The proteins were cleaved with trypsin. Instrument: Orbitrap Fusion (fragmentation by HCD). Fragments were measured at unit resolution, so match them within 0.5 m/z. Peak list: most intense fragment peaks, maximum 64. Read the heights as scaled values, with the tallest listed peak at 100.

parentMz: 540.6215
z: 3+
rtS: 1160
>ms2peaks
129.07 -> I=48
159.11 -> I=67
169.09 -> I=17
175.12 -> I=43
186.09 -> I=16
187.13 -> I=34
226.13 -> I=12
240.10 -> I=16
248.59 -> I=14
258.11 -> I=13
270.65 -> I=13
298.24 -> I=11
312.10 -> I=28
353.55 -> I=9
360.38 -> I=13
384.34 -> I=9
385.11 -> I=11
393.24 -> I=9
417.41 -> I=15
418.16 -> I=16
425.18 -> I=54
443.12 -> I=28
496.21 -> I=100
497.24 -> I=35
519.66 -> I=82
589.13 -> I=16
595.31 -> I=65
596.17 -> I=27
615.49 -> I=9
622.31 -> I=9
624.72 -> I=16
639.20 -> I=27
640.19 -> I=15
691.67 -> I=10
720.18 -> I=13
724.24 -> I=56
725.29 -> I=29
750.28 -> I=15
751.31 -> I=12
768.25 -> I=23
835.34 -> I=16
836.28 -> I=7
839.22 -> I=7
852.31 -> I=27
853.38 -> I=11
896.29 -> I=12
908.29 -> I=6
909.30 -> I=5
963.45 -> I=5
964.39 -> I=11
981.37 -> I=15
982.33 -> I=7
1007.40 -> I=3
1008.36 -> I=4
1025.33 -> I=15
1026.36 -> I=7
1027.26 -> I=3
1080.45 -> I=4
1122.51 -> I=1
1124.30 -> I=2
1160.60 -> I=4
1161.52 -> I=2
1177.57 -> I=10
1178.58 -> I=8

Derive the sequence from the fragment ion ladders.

Since the precursor at m/z 540.6215 has charge 3+, its neutral mass is 1618.843 Da.

Reading from the C-terminal end, the y series starts at water plus a proton (19.018):
y1 175.12: +156.10 = R
y2 312.10: +136.98 = H
y3 425.18: +113.08 = L/I
y4 496.21: +71.03 = A
y5 595.31: +99.10 = V
y6 724.24: +128.93 = E
y7 852.31: +128.07 = K/Q
y8 981.37: +129.06 = E
y9 1080.45: +99.08 = V
y10 1177.57: +97.12 = P
Step from the final y ion to the whole peptide (MH+): 442.28 = an unassigned stretch

b ions read from the N-terminal end; the starting point is a proton (1.007):
b(n) 187.13: +186.12 = a gap, perhaps W, or A + D, or E + G, or S + V
b(n) 443.12: +255.99 = perhaps K/Q + K/Q
b(n) 639.20: +196.08 = a gap, perhaps P + V
b(n) 768.25: +129.05 = E
b(n) 896.29: +128.04 = K/Q
b(n) 1025.33: +129.04 = E
b(n) 1124.30: +98.97 = V

Partial sequence: <186.12><255.99>PVE(K/Q)EVALHR. L stands for leucine or isoleucine, which have the same mass.

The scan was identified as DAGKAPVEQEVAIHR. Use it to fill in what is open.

DA accounts for the 186.12 gap (calc. 186.064).
GKA accounts for the 255.99 gap (calc. 256.154).
The whole peptide comes to 1618.843 Da, against 1618.843 measured.

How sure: 0.99
Annotation: 496.21 y4; 159.11 a2; 595.31 y5; 724.24 y6; 425.18 y3; 175.12 y1; 497.24 y4 iso1; 187.13 b2; 725.29 y6 iso1; 443.12 b5; 312.10 y2; 852.31 y7; 639.20 b7; 596.17 y5 iso1; 768.25 b8; 169.09 b2-18; 589.13 y10(2+) or b12-18(2+); 835.34 y7-17; 624.72 y11(2+); 750.28 b8-18; 1025.33 b10; 981.37 y8; 640.19 b7 iso1; 248.59 y4(2+); 270.65 b6(2+); 226.13 b3-18; 896.29 b9; 853.38 y7 iso1; 298.24 y5(2+); 385.11 b8(2+); 964.39 y8-17; 1177.57 y10; 393.24 y10(3+); 1178.58 y10 iso1; 1026.36 b10 iso1; 982.33 y8 iso1; 836.28 y7-17 iso1; 963.45 y8-18; 1080.45 y9; 1160.60 y10-17; 1008.36 b10-17; 1007.40 b10-18; 1124.30 b11; 1161.52 y10-17 iso1